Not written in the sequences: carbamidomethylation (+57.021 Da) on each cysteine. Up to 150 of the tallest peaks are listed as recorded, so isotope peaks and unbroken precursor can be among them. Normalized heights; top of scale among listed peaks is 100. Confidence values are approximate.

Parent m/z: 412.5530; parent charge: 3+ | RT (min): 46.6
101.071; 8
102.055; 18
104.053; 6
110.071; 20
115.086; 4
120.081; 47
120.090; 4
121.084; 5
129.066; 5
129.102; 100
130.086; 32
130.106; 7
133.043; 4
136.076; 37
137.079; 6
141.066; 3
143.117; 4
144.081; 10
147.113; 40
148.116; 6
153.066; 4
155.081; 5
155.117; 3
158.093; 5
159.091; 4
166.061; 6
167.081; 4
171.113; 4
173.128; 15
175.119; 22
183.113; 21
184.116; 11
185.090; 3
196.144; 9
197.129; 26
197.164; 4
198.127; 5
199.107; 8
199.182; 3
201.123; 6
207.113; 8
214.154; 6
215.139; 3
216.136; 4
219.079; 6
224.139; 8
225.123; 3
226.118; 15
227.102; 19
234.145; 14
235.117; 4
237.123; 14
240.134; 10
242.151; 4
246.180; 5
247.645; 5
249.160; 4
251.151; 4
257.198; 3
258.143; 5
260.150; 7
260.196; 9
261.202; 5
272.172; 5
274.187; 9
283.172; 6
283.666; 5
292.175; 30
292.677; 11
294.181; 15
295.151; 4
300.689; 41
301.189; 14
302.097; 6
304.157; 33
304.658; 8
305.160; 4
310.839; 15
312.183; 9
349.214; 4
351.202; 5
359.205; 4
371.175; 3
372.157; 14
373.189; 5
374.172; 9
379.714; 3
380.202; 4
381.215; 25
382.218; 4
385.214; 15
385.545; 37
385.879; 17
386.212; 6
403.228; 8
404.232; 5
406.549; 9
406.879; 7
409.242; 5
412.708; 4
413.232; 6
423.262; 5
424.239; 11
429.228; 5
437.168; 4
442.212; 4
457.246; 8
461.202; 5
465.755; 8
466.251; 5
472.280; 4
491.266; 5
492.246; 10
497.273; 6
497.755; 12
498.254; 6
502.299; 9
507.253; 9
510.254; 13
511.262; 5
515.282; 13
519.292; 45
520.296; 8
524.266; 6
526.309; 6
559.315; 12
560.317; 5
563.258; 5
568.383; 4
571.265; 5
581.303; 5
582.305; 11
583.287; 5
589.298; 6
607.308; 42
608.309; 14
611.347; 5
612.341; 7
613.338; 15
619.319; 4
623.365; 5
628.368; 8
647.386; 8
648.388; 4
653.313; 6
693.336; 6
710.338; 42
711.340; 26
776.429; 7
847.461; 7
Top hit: QLM[+15.9949]AEKPQFK, probability 99%
PTMs: oxidation on M3
Precursor mass error: -0.7 ppm
Explained intensity: 30%
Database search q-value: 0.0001
From protein: Spectrin beta chain, erythrocytic (Sptb, P15508)
Explained peaks: 101.071 (a1) | 102.055 (imm. E) | 104.053 (imm. M) | 120.081 (imm. F) | 121.084 (imm. F iso1) | 129.102 (y1-H2O) | 130.086 (y1-NH3) | 130.106 (y1-H2O iso1) | 147.113 (y1) | 148.116 (y1 iso1) | 214.154 (a2) | 224.139 (b2-H2O) | 225.123 (b2-NH3) | 242.151 (b2) | 260.150 (y4++) | 294.181 (y2) | 371.175 (b3-H2O) | 372.157 (b3-NH3) | 373.189 (internal PQF) | 379.714 (y6-H2O++) | 380.202 (y6-NH3++) | 406.549 (p-H2O+++) | 406.879 (p-H2O+++ iso1) | 424.239 (y7++) | 442.212 (b4-H2O) | 461.202 (internal LM[+15.9949]AE) | 465.755 (y8-CH4SO++) | 497.755 (y8++) | 498.254 (y8++ iso1) | 519.292 (y4) | 520.296 (y4 iso1) | 647.386 (y5) | 648.388 (y5 iso1) | 776.429 (y6) | 847.461 (y7)

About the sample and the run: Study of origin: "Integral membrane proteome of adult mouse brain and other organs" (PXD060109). Taxon: Mus musculus. Sample conditions: genotype: wild type; material: spleen; extract: integral membrane fraction (carbonate-extracted); time: adult. Peptides were produced with trypsin as the protease.